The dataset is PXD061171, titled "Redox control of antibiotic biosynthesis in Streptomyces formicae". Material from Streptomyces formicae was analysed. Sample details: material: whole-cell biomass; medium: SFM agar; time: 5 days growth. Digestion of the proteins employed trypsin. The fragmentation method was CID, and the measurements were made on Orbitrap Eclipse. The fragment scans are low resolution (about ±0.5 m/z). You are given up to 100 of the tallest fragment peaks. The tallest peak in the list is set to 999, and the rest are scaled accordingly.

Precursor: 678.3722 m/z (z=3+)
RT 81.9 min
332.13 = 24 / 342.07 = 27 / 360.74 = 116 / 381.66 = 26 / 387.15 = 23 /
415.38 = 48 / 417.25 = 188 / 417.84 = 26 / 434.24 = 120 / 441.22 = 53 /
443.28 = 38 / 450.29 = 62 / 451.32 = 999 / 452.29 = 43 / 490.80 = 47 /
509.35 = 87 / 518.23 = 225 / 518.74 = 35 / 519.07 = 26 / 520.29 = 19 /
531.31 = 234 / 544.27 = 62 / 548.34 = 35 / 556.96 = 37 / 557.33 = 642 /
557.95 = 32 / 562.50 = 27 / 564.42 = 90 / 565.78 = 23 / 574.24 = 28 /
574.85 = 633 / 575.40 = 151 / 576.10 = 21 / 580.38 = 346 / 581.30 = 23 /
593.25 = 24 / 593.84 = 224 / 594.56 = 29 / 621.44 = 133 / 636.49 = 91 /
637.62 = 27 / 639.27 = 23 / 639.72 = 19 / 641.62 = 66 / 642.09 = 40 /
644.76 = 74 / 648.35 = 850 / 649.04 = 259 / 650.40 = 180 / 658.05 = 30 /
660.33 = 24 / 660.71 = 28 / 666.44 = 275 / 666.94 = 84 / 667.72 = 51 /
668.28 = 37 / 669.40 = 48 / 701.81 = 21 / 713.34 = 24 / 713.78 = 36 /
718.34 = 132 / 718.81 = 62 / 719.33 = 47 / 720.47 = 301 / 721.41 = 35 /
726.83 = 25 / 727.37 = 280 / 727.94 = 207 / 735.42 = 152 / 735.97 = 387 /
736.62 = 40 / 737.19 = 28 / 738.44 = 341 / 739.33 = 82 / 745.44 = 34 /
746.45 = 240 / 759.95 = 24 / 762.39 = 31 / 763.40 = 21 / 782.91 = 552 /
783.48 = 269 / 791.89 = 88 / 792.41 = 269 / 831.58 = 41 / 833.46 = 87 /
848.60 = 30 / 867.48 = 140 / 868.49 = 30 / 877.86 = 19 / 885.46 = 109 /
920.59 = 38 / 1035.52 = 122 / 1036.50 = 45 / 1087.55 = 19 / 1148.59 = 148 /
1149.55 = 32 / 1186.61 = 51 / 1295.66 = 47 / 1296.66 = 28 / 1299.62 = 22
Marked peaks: b_5²⁺ = 417.25, b_1 = 434.24, y_1 = 451.32, y_1+i = 452.29, b_7-H2O²⁺ = 509.35, b_7²⁺ = 518.23, y_7²⁺ = 557.33, b_8²⁺ = 574.85, y_2 = 580.38, y_2+i = 581.30, a_3 = 621.44, y_9²⁺ = 636.49, b_9²⁺ = 648.35, b_11-H2O²⁺ = 718.34, y_4-H2O = 720.47, b_11²⁺ = 727.37, y_4 = 738.44, y_4+i = 739.33, b_4-NH3 = 745.44, b_4 = 762.39, b_12-H2O²⁺ = 782.91, b_5 = 833.46, y_5-H2O = 867.48, y_5 = 885.46, b_6 = 920.59, b_7 = 1035.52, b_7+i = 1036.50, b_8 = 1148.59, b_8+i = 1149.55, b_9 = 1295.66, b_9+i = 1296.66
Hits:
- (tmtpro)-ESQLASDLFGTEK(tmtpro), probability 99%
PTMs: a TMTpro tag on the N-terminus and a TMTpro tag on K13 | Molecular formula: C77[13C]14H147N17[15N]4O30 | Calculated monoisotopic mass: 2032.0974 Da | Mass error: -1.3 ppm | Cleavages seen: 9 of 12 | Stretches of unproven order: S2-L4, G10-T11